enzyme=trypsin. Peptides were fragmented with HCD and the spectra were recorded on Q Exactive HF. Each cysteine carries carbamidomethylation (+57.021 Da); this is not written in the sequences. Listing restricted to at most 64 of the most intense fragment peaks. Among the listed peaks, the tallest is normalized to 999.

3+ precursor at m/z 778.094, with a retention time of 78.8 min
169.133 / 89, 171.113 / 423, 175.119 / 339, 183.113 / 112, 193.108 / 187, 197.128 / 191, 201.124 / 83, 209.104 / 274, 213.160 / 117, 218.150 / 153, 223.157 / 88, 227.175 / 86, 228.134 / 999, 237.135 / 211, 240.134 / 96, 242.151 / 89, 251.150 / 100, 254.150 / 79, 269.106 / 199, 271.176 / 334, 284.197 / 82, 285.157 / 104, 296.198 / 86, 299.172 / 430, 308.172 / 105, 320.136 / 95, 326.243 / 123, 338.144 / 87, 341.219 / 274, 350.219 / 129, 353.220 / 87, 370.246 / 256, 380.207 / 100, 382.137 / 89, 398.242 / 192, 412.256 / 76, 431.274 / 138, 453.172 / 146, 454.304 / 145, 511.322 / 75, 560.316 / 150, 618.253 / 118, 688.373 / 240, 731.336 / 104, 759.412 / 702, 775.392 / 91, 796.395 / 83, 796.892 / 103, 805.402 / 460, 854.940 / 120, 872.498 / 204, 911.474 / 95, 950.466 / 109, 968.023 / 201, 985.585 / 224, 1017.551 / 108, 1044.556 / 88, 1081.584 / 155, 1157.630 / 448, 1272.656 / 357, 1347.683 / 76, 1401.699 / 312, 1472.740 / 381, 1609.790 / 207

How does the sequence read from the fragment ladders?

Neutral precursor mass: 2331.260 Da, from m/z 778.094 at charge 3+.

The y ladder begins at 19.018 (water plus a proton) and is read from the C-terminus:
y1 175.119: +156.101 = R
y3 431.274: +256.155 = a gap, perhaps K + Q
y4 560.316: +129.042 = E
y5 688.373: +128.057 = Q
y6 759.412: +71.039 = A
y7 872.498: +113.086 = L/I
y8 985.585: +113.087 = L/I
y10 1157.630: +172.045 = a gap, perhaps D + G
y11 1272.656: +115.026 = tentatively D
y12 1401.699: +129.043 = E
y13 1472.740: +71.041 = A
y14 1609.790: +137.050 = H
From: last y ion; to: whole peptide (MH+); difference: 722.48 = a gap that this step does not resolve

Start at 1.007 (a proton) and follow the b series from the N-terminus:
b2 171.113: +170.106 = a gap, perhaps A + V, or G + L/I
b3 228.134: +57.021 = G
b4 299.172: +71.038 = A
b5 398.242: +99.070 = V
b6 511.322: +113.080 = L/I
b? 1347.683: +836.361 = a gap that this step does not resolve

Given the precursor mass, the b ion at 511.322 and the y ion at 1609.790 break bonds that are 212.16 apart: a gap, perhaps L/I + V

Reading, N- to C-terminus: [170.106 Da]GAVL[212.16 Da]HAE[115.026 Da][172.045 Da]LLAQE[256.155 Da]R (unresolved stretches are given as masses). L stands for leucine or isoleucine, which have the same mass.

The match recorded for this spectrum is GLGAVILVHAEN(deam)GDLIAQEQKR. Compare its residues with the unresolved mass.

- GL: calculated 170.106, observed 170.106
- LV: calculated 212.152, observed 212.16
- N(deam): calculated 115.027, observed 115.026
- GD: calculated 172.048, observed 172.045
- QK: calculated 256.154, observed 256.155
Calculated mass 2331.255 Da; observed 2331.260 Da.

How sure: near certain, 99%
Annotation: b3 228.134; y6 759.412; y14^2 805.402; y10 1157.630; b4 299.172; b2 171.113; y13 1472.740; y11 1272.656; y1 175.119; a4 271.176; y12 1401.699; int(HA) 209.104; int(LGAV) 341.219; a5 370.246; y5 688.373; y8 985.585; int(VH) 237.135; y14 1609.790; y7 872.498; y17^2 968.023; b5 398.242; y20^2 1081.584; y4 560.316; int(HAEN(deam)) 453.172; y3 431.274; int(LVH) 350.219; int(VIL) 326.243; y15^2 854.940; int(VI) 213.160; y18^2 1017.551; int(VHA) 308.172; y14-NH3^2 796.892; y6^2 380.207; y16^2 911.474; int(HAE-H2O) 320.136; int(LGA) 242.151; y19-NH3^2 1044.556; int(HAE) 338.144; int(IL) 227.175; y14-H2O^2 796.395; int(AVI) 284.197; b14 1347.683; b6 511.322